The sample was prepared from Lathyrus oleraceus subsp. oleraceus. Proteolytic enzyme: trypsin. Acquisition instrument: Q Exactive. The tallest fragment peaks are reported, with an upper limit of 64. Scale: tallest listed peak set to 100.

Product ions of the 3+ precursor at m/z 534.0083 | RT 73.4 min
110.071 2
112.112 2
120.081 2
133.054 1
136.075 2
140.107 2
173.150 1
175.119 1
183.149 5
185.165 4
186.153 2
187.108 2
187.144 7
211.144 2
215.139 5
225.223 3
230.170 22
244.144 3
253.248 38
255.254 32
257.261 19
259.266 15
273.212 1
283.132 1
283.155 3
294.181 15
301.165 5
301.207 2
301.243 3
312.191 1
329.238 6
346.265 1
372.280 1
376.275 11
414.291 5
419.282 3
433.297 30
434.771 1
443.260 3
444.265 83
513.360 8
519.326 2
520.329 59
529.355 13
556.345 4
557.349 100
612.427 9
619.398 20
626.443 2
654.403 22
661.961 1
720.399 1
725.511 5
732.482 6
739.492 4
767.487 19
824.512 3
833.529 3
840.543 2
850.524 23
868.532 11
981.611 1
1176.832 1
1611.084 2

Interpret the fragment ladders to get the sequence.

Precursor record: m/z 534.0083 | charge 3+ | neutral mass 1599.003 Da.

The y series goes from the C-terminus, and its starting value is water plus a proton (19.018):
y1 376.275: +357.257 = K(+229.16)
y2 433.297: +57.022 = G
y3 520.329: +87.032 = S
y4 619.398: +99.069 = V
y5 732.482: +113.084 = L/I
y6 833.529: +101.047 = T
The whole peptide (MH+) lies 766.48 above the last y ion, matching a stretch that the mass alone does not identify

Take a proton (1.007) as the start and read the b series from the N-terminus:
b1 329.238: +328.231 = V with the terminal +229.16
b2 444.265: +115.027 = D
b3 557.349: +113.084 = L/I
b4 654.403: +97.054 = P
b5 767.487: +113.084 = L/I
b6 868.532: +101.045 = T
b7 981.611: +113.079 = L/I

The peptide matched here is (tmt)-VDIPITLVSGK(tmt); its mass is calculated as 1599.001 Da. These steps cannot tell L from I.

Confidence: confident, 99%
Assigned peaks:
ion	m/z
y1 +K(tmt)	376.275
y2 +G	433.297
y3 +S	520.329
y4 +V	619.398
y5 +L	732.482
y6 +T	833.529
b1 +(tmt)-V	329.238
b2 +D	444.265
b3 +I	557.349
b4 +P	654.403
b5 +I	767.487
b6 +T	868.532
b7 +L	981.611
b6-H2O	850.524
a1	301.243
a3	529.355
a5	739.492
a6	840.543
int IP-CO	183.149
int VS	187.108
int IT-CO	187.144
int IP	211.144
int IT	215.139
int PIT-H2O	294.181
int PIT	312.191
tag ion	230.170